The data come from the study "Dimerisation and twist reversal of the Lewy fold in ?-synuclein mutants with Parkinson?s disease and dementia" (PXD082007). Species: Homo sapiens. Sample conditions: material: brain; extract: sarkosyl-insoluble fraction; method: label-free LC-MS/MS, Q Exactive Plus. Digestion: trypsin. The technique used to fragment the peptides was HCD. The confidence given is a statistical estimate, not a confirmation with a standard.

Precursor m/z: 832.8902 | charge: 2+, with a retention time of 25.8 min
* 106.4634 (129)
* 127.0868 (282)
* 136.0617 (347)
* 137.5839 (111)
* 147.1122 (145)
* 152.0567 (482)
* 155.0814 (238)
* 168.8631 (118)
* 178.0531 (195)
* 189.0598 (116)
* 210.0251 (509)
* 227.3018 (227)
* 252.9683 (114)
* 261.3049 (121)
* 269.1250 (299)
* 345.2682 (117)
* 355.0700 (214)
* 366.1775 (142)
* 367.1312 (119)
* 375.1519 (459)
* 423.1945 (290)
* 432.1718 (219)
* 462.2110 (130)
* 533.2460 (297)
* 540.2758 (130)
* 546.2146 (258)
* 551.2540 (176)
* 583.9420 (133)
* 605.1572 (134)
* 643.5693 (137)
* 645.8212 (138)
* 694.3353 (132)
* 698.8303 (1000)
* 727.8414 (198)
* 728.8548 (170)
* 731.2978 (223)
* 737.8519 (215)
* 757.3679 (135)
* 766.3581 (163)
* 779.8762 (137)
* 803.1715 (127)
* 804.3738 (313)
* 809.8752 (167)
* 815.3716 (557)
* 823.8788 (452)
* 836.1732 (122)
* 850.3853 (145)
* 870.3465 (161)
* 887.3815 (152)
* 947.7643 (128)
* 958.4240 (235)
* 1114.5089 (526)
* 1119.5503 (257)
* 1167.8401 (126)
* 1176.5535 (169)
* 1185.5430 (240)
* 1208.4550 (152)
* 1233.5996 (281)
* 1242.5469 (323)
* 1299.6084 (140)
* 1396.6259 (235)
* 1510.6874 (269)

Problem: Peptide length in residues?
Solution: 22 residues long.

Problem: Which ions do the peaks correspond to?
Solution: 375.1519: y4, 432.1718: y5 +G, 546.2146: y7 +GG, 731.2978: y10 +GGA, 887.3815: y11 +R, 958.4240: y12 +A, 1114.5089: y14 +GV, 1185.5430: y15 +A, 1299.6084: y17 +GG, 1396.6259: y18 +P, 698.8303: y18(2+), 1510.6874: y20 +GG, 804.3738: y21(2+) +P, 155.0814: b2 +GP, 269.1250: b4 +GG, 366.1775: b5 +P, 423.1945: b6 +G, 551.2540: b8 +GA, 1119.5503: b15, 1233.5996: b17 +GG, 645.8212: b18(2+) +G, 694.3353: b19(2+) +P, 737.8519: b20(2+) +S, 766.3581: b21(2+) +G, 870.3465: y11-NH3, 462.2110: b7-H2O, 533.2460: b8-H2O, 728.8548: b20-H2O(2+), 757.3679: b21-H2O(2+), 127.0868: a2, 823.8788: p-H2O(2+)

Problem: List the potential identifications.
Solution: GPGGPGGAGVARGGAGGGPSGD, 99%